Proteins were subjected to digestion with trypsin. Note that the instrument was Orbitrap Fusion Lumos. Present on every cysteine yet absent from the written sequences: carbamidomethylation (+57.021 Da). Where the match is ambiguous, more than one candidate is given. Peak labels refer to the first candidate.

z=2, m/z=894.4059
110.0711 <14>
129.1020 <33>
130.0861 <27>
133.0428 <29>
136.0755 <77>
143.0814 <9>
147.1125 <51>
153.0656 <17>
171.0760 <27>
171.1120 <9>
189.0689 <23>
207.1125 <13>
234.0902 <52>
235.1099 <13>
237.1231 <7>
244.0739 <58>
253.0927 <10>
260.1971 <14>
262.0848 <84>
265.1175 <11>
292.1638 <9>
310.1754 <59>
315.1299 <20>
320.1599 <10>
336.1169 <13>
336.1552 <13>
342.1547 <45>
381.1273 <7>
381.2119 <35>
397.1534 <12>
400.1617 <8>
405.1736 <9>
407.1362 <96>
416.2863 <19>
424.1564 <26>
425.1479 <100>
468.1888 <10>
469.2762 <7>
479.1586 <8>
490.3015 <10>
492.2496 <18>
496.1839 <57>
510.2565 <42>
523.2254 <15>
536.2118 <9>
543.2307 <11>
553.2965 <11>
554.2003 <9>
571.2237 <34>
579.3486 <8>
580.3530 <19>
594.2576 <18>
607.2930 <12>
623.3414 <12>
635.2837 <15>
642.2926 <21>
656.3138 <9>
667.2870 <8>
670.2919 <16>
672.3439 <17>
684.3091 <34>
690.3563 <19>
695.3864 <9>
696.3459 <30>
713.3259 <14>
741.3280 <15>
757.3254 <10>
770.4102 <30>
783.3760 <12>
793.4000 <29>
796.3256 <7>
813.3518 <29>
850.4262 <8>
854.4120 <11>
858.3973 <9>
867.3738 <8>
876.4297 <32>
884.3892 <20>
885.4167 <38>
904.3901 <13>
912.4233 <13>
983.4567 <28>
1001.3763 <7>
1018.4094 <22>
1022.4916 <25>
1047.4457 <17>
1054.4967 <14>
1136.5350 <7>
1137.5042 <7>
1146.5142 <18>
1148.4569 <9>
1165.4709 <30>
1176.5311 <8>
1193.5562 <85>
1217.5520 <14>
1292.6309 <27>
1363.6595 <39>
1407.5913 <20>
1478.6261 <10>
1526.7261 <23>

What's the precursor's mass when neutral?
1786.797 Da, which is the difference m/z − 1.00728 multiplied by 2.

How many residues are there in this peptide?
It contains 15 residues.

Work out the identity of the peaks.
147.1125 (y1), 310.1754 (y2), 381.2119 (y3), 510.2565 (y4), 623.3414 (y5), 770.4102 (y6), 1022.4916 (y8), 1136.5350 (y9), 1193.5562 (y10), 1292.6309 (y11), 1363.6595 (y12), 1526.7261 (y13), 262.0848 (b2), 425.1479 (b3), 496.1839 (b4), 1018.4094 (b9), 1165.4709 (b10), 1407.5913 (b12), 1478.6261 (b13), 129.1020 (y1-H2O), 130.0861 (y1-NH3), 292.1638 (y2-H2O), 492.2496 (y4-H2O), 1176.5311 (y10-NH3), 244.0739 (b2-H2O), 407.1362 (b3-H2O), 1001.3763 (b9-NH3), 133.0428 (a1), 234.0902 (a2), 397.1534 (a3), 468.1888 (a4), 171.1120 (int AV), 237.1231 (int TY-CO), 253.0927 (int HD), 265.1175 (int TY), 336.1552 (int TYA), 400.1617 (int HDF), 424.1564 (int GNHD), 110.0711 (imm H), 136.0755 (imm Y)

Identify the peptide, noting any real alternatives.
CTYAVGNHDFIEAYK (very high)

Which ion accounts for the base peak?
The signal at m/z 425.1479 is annotated b3: the first 3 residues (CTY), charge 1+.

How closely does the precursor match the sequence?
The calculated value is m/z 894.4065, and the resulting error is -0.7 ppm.